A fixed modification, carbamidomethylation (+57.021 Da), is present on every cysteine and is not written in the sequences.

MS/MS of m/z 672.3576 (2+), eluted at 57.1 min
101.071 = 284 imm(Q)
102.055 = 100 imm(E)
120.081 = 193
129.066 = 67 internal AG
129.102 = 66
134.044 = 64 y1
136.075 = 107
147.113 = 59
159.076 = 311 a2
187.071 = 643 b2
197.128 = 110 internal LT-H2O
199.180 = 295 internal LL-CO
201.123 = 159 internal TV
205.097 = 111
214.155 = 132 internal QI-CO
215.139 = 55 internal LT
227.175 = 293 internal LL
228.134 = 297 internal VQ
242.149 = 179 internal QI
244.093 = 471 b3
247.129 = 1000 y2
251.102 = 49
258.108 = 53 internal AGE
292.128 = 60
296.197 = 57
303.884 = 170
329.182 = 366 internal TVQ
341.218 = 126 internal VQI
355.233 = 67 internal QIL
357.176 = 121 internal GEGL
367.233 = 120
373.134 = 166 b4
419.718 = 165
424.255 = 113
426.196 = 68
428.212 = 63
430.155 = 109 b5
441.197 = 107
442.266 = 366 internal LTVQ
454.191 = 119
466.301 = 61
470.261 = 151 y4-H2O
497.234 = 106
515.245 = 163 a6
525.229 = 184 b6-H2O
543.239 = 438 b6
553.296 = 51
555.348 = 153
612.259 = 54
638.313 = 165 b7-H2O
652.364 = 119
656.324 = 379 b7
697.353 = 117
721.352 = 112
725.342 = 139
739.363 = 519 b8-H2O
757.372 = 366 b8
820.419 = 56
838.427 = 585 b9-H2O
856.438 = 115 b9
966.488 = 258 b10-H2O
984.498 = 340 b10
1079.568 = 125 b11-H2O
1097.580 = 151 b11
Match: DAGEGLLTVQILD (confidence 99%)
Error: +2.0 ppm
Explained intensity: 79%
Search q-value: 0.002
Protein's organism: Homo sapiens
Neutral mass: 1342.701 Da
Termini: one end was not made by the enzyme

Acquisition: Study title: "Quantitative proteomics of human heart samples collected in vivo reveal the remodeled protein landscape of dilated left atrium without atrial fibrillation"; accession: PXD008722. Source species: Homo sapiens. Digest: trypsin. Instrument: Q Exactive; fragmentation: HCD.